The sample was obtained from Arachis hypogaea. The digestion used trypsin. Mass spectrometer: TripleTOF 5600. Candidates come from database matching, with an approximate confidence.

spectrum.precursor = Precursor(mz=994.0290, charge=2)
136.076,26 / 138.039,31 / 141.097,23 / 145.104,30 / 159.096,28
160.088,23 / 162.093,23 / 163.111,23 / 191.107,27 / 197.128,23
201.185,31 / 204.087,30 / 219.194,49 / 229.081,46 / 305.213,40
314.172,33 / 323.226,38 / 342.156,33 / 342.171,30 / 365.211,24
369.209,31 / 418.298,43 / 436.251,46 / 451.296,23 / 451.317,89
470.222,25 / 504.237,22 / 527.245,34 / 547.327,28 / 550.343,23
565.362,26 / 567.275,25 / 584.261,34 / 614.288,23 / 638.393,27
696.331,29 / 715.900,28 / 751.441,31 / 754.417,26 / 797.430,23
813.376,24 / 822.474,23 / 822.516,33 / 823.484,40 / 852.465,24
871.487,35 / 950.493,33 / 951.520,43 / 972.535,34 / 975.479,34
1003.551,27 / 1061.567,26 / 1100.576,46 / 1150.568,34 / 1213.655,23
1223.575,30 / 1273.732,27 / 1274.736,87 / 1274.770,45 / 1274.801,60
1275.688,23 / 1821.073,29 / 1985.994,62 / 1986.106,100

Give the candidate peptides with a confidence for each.
(ac)-GELQGGEPILEAWNK(itraq8)
ID confidence: very high
Could also be: none close

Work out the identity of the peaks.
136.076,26 ? / 138.039,31 ? / 141.097,23 ? / 145.104,30 ? / 159.096,28 ?
160.088,23 ? / 162.093,23 ? / 163.111,23 ? / 191.107,27 ? / 197.128,23 ?
201.185,31 ? / 204.087,30 ? / 219.194,49 ? / 229.081,46 b2 / 305.213,40 intact tag
314.172,33 a3 / 323.226,38 ? / 342.156,33 ? / 342.171,30 b3 / 365.211,24 ?
369.209,31 ? / 418.298,43 ? / 436.251,46 ? / 451.296,23 ? / 451.317,89 y1
470.222,25 b4 / 504.237,22 ? / 527.245,34 b5 / 547.327,28 ? / 550.343,23 ?
565.362,26 y2 / 567.275,25 ? / 584.261,34 b6 / 614.288,23 ? / 638.393,27 ?
696.331,29 ? / 715.900,28 ? / 751.441,31 y3 / 754.417,26 ? / 797.430,23 ?
813.376,24 ? / 822.474,23 y4 / 822.516,33 ? / 823.484,40 ? / 852.465,24 ?
871.487,35 y13-NH3++ / 950.493,33 ? / 951.520,43 y5 / 972.535,34 ? / 975.479,34 ?
1003.551,27 ? / 1061.567,26 ? / 1100.576,46 ? / 1150.568,34 ? / 1213.655,23 ?
1223.575,30 ? / 1273.732,27 ? / 1274.736,87 y8 / 1274.770,45 ? / 1274.801,60 ?
1275.688,23 ? / 1821.073,29 ? / 1985.994,62 ? / 1986.106,100 ?

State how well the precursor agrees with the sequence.
The calculated m/z comes out at 994.0255, for an error of +3.5 ppm.

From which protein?
O-methyltransferase domain-containing protein (Ahy_B01g053539, A0A445ARY4), residues 2 to 16.

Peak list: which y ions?
y1, y2, y3, y4, y5 and y8.

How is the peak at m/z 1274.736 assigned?
For m/z 1274.736, the assignment is y8: the last 8 residues (PILEAWNK), charge 1+.